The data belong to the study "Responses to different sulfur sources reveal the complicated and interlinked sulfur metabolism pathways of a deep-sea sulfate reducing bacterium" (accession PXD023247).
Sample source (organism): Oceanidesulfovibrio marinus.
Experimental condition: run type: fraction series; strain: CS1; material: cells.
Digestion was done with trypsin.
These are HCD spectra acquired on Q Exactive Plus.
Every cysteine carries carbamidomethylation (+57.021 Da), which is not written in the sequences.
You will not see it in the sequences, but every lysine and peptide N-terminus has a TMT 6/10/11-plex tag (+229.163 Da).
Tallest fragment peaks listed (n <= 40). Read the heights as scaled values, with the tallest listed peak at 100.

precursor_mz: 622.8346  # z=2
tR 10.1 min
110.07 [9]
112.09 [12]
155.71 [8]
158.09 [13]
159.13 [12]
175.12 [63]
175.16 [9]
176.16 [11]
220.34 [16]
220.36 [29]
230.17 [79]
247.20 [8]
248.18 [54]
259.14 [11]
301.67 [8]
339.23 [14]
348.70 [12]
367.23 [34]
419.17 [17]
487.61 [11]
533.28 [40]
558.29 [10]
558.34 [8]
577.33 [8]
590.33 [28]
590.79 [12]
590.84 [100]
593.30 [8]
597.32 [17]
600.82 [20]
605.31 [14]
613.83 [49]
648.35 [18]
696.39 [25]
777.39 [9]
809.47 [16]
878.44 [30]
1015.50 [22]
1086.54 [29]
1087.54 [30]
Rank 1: HTEVICTR
Chance of being right: 99%
Mods: only the fixed ones
Molecular formula: C49[13C]4H90N15[15N]O16S
Matched intensity: 46%
Protein match: Gamma-glutamyl phosphate reductase (proA, A0ABX6NCR7)
Cleavage: one end was not made by the enzyme
Residues whose order the peaks leave open: C6-T7
Assigned peaks:
175.12 → y1
648.35 → y5
777.39 → y6
878.44 → y7
367.23 → b1
597.32 → b3
696.39 → b4
348.70 → b4(2+)
809.47 → b5
158.09 → y1-NH3
259.14 → y2-NH3
419.17 → y3-NH3
339.23 → a1
613.83 → precursor-H2O(2+)
110.07 → H immonium
112.09 → R-NH3 immonium
230.17 → whole tag